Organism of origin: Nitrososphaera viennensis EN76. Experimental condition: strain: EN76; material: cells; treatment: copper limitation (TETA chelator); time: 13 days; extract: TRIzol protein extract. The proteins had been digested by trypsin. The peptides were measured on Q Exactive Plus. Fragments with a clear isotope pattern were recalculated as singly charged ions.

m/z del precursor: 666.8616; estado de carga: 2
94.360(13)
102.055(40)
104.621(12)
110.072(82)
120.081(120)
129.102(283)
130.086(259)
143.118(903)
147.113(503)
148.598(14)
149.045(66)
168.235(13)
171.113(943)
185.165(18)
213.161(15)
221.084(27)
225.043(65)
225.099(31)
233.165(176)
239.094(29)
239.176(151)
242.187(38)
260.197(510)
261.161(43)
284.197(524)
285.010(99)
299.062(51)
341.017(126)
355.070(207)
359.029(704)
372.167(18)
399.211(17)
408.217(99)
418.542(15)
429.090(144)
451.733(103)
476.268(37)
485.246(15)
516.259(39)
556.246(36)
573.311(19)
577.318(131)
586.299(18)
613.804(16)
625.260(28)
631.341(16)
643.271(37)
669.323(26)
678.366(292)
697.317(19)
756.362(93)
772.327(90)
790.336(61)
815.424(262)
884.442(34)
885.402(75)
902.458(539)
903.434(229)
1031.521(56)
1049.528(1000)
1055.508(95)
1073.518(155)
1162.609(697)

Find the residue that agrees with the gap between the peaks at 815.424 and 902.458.
Taking the difference yields 87.034, in agreement with serine (S), residue mass 87.032.

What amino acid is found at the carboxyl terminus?
Residue: lysine (K).

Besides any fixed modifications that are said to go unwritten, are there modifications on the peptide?
No, there is none to report.

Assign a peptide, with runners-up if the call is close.
AVIFSHTTSEIK
How sure: 99%

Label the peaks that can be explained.
  147.113 y1
  260.197 y2
  476.268 y4
  577.318 y5
  678.366 y6
  815.424 y7
  408.217 y7 2+
  902.458 y8
  451.733 y8 2+
  1049.528 y9
  1162.609 y10
  631.341 y11 2+
  171.113 b2
  284.197 b3
  1073.518 b10
  129.102 y1-H2O
  130.086 y1-NH3
  242.187 y2-H2O
  399.211 y7-H2O 2+
  884.442 y8-H2O
  1031.521 y9-H2O
  516.259 y9-H2O 2+
  1055.508 b10-H2O
  143.118 a2
  185.165 VI-CO internal
  213.161 VI internal
  225.099 SH internal
  233.165 IF-CO internal
  261.161 IF internal
  372.167 FSH internal
  102.055 Imm-E
  110.072 Imm-H
  120.081 Imm-F